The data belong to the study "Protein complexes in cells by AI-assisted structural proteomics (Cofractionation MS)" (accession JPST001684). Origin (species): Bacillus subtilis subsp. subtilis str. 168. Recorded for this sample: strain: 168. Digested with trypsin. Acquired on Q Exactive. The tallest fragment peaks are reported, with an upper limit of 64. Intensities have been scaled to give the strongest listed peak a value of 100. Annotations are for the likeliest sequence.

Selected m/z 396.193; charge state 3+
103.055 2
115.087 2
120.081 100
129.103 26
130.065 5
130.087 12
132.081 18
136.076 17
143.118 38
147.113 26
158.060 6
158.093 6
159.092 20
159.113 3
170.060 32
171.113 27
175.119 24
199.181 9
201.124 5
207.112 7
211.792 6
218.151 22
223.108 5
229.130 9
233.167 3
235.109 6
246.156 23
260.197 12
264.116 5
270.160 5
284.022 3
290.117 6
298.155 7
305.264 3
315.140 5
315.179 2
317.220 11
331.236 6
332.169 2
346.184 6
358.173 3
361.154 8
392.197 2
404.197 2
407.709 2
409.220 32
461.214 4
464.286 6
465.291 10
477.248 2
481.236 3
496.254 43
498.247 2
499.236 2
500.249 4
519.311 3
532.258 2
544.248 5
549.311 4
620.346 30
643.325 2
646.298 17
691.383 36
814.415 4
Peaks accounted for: immonium F (120.08); immonium Y (136.08); b2++ (158.09); immonium W (159.09); y1+ (175.12); y2-NH3+ (229.13); y2+ (246.16); b4-NH3++ (264.12); b2-NH3+ (298.16); b2+ (315.18); int. KND (358.17); y3-NH3+ (392.20); y3+ (409.22); y4+ (496.25); b4+ (544.25); y5+ (643.33)
Shortlist:
- WKNDFSYAR, very high
Mods: none
Molecular formula: C55H75N15O15
Calculated mass: 1185.5567 Da
Explained intensity: 40%
Backbone bonds with an ion: 6 of 8
Protein: SPbeta prophage-derived glycosyltransferase SunS (sunS, O31986)